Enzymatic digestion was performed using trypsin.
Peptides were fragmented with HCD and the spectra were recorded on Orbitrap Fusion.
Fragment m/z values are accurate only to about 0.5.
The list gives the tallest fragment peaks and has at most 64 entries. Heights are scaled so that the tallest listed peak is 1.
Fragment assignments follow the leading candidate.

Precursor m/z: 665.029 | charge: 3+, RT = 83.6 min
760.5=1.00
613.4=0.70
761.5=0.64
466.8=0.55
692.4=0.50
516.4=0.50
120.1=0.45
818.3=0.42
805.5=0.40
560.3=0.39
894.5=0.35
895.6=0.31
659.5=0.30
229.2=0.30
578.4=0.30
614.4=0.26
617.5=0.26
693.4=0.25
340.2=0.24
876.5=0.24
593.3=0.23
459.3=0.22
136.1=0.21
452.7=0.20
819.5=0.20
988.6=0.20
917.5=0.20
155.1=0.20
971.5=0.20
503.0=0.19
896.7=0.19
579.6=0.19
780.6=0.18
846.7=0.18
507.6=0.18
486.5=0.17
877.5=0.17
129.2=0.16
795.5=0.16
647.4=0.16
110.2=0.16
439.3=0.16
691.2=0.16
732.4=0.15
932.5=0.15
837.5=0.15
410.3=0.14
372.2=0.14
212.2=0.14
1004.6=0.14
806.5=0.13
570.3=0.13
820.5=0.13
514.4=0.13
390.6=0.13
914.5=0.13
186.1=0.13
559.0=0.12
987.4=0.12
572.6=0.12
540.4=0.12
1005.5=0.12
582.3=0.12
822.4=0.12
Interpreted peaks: y4 439.3 | y5 +M 570.3 | y7 +PL 780.6 | y8 +G 837.5 | y9 +G 894.5 | y11++ +GQ 540.4 | y13++ +PG 617.5 | y14++ +F 691.2 | b5 514.4 | b6 +V 613.4 | b7 +F 760.5 | b9 +PG 914.5 | b10 +G 971.5 | b10++ 486.5 | b17++ 846.7 | y18++ or y9-H2O 876.5 | parent-H2O+++ 659.5 | imm. H 110.2 | imm. F 120.1 | b6 isotope 614.4 | b7 isotope 761.5
Proposed sequence: KLNSAVFPGGQGGPLMHVIA
Reliability: near certain, 99%
Mods: none
Monoisotopic mass: 1992.0615 Da
Intensity explained: 39%
Bonds covered: 11 of 19
Neutral mass: 1992.065 Da
Termini: one end was not made by the enzyme
Residues the ladder does not order: K1-A5, P8-G9, P14-L15, V18-A20